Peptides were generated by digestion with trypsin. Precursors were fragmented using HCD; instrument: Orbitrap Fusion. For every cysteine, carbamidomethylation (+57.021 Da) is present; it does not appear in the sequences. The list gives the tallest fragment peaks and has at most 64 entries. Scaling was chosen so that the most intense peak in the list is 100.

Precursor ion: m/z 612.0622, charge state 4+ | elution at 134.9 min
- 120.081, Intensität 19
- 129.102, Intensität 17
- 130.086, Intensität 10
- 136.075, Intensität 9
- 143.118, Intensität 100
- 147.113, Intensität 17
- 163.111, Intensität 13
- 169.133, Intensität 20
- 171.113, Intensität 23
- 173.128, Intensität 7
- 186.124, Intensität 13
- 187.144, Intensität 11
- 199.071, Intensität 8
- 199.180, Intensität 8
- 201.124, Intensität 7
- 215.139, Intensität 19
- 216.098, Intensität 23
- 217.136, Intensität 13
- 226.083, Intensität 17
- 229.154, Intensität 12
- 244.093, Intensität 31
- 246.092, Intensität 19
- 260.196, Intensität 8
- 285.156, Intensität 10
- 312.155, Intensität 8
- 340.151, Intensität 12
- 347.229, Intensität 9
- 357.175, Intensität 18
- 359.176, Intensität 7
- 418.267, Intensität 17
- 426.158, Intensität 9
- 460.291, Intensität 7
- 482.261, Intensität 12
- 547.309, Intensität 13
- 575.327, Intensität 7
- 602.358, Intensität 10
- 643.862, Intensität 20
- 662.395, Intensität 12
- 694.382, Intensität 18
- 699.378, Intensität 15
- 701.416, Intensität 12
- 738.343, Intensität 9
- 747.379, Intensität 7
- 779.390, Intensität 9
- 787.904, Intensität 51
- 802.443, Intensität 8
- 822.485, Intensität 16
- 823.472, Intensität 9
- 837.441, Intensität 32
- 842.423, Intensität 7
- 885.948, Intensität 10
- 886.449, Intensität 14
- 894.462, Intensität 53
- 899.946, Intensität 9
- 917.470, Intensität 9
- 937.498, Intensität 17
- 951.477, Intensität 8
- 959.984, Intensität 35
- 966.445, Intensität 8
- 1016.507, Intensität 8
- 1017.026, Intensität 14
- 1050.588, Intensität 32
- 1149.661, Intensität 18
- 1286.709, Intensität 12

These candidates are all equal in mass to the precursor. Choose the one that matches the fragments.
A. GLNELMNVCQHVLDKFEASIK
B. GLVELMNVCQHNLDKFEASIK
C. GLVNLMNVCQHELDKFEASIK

The peptide is GLNELMNVCQHVLDKFEASIK (A).

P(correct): 99%
Labelled peaks:
147.113,y1
260.196,y2
347.229,y3
418.267,y4
547.309,y5
694.382,y6
822.485,y7
937.498,y8
1050.588,y9
1149.661,y10
575.327,y10²⁺
1286.709,y11
643.862,y11²⁺
787.904,y13²⁺
837.441,y14²⁺
894.462,y15²⁺
959.984,y16²⁺
1016.507,y17²⁺
171.113,b2
285.156,b3
129.102,y1-H2O
130.086,y1-NH3
201.124,y4-NH3²⁺
699.378,y12-NH3²⁺
779.390,y13-NH3²⁺
885.948,y15-NH3²⁺
951.477,y16-NH3²⁺
143.118,a2
216.098,int NE-CO
226.083,int NE-H2O
244.093,int NE
246.092,int MN
357.175,int LNE
359.176,int LMN
426.158,int CQH
120.081,Imm-F
886.449,y15-NH3²⁺ isotope